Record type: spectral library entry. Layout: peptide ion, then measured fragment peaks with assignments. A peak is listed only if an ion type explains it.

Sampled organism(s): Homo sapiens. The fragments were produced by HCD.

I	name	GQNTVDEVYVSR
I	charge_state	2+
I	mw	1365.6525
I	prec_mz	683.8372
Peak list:
- 169.061=33 <b2-NH3>
- 175.120=19 <y1>
- 186.088=33 <b2>
- 188.104=4 <int. NT-CO>
- 198.088=4 <int. NT-H2O>
- 216.099=19 <int. NT>
- 245.079=5 <int. DE>
- 245.126=4 <y2-NH3>
- 262.153=29 <y2>
- 283.106=6 <b3-NH3>
- 297.158=5 <int. NTV-H2O>
- 300.133=4 <b3>
- 315.169=3 <int. NTV>
- 344.149=5 <int. VDE>
- 344.195=3 <y3-NH3>
- 361.220=17 <y3>
- 383.167=5 <b4-H2O>
- 401.178=5 <b4>
- 482.239=5 <b5-H2O>
- 524.284=43 <y4>
- 623.356=40 <y5>
- 734.385=11 <y6-H2O>
- 752.399=52 <y6>
- 867.426=100 <y7>
- 966.491=43 <y8>
- 1067.544=18 <y9>
- 1163.572=9 <y10-H2O>
- 1164.567=13 <y10-NH3>
- 1181.582=17 <y10>
END
Assignment confidence: 99%

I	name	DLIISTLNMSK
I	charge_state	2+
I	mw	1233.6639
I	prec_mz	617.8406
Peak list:
- 129.102=9 <y1-H2O>
- 130.086=2 <y1-NH3>
- 147.112=7 <y1>
- 189.089=1 <int. ST>
- 199.180=21 <int. LI-CO>
- 201.123=75 <a2>
- 227.174=3 <int. LI>
- 228.135=2 <int. LN>
- 229.118=92 <b2>
- 234.145=3 <y2>
- 314.208=3 <a3>
- 333.122=2 <int. NMS>
- 342.202=41 <b3>
- 365.184=8 <y3>
- 416.213=2 <int. STLN>
- 462.202=2 <y4-NH3>
- 479.230=16 <y4>
- 592.309=10 <y5>
- 675.358=2 <y6-H2O>
- 693.357=20 <y6>
- 762.381=2 <y7-H2O>
- 780.391=100 <y7>
- 893.475=90 <y8>
- 1006.563=18 <y9>
END
Assignment confidence: 99%